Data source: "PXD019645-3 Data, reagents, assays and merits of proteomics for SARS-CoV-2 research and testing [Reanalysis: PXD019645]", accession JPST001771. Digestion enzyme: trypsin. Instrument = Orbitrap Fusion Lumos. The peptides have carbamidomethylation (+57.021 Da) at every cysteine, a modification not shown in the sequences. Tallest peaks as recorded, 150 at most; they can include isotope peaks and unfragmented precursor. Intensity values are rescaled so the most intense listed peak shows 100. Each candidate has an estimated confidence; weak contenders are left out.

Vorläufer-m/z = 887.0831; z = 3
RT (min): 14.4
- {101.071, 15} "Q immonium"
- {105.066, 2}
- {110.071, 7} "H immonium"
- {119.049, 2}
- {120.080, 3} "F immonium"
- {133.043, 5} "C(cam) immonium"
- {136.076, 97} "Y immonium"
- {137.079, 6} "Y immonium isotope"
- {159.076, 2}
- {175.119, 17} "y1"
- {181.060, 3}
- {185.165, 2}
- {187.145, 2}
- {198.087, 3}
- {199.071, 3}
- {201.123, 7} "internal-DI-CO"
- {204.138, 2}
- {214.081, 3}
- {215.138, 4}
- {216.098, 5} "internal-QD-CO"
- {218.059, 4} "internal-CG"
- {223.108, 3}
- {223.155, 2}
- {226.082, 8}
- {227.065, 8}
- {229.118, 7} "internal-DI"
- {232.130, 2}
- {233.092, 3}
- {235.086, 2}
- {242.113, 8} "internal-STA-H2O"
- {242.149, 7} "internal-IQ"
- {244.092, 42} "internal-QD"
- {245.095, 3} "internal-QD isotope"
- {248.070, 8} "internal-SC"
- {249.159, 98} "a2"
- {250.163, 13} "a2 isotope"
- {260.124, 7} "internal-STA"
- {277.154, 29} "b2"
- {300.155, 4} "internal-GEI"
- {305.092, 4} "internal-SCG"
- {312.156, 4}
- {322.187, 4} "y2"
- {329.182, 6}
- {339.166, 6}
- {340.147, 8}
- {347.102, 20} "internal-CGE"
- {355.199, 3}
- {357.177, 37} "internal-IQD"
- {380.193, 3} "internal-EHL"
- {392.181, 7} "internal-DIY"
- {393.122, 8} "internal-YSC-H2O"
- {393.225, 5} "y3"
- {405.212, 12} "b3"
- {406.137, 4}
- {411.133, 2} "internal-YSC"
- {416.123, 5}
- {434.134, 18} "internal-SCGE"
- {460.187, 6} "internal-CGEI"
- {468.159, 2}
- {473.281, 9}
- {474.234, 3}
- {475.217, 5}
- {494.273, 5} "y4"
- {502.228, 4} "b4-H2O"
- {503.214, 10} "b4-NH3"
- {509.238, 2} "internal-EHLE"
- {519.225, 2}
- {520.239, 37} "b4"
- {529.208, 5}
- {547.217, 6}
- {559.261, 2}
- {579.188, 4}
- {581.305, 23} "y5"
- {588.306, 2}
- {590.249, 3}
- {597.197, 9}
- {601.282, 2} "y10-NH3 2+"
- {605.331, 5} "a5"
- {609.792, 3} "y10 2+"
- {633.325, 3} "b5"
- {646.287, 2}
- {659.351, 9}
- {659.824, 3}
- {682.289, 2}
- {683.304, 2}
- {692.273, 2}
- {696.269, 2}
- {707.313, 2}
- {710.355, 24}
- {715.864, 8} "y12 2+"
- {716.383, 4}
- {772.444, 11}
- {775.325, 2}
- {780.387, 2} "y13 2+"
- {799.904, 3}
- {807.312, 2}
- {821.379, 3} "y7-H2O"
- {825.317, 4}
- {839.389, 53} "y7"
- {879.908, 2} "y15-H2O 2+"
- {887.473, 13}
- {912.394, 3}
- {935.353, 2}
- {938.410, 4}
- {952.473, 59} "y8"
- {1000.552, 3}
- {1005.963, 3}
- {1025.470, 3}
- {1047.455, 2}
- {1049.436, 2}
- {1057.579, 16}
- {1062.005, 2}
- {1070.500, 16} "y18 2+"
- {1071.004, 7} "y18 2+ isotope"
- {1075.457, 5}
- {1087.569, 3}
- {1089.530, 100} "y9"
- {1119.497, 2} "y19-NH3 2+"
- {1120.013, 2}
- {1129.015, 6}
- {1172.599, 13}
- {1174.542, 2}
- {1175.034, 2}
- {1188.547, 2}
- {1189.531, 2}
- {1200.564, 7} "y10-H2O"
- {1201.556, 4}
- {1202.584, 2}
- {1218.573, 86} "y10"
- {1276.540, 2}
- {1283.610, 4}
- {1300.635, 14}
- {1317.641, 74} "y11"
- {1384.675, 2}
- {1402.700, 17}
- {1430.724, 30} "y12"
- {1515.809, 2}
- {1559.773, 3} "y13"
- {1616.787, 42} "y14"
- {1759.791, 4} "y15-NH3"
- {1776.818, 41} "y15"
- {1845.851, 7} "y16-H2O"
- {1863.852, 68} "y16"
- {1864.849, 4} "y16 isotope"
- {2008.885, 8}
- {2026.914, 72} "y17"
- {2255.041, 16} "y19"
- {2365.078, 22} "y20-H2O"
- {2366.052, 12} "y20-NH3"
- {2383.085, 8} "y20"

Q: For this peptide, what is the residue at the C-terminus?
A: R, that is, arginine.

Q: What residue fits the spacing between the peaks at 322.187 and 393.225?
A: Spacing 71.038 -> alanine (A), residue mass 71.037.

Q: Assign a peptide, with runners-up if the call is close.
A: YIQDIYSCGEIVEHLEESTAFR 0.99

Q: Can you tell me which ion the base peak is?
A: The peak at m/z 1089.530 is y9: the last 9 residues (HLEESTAFR), charge 1+.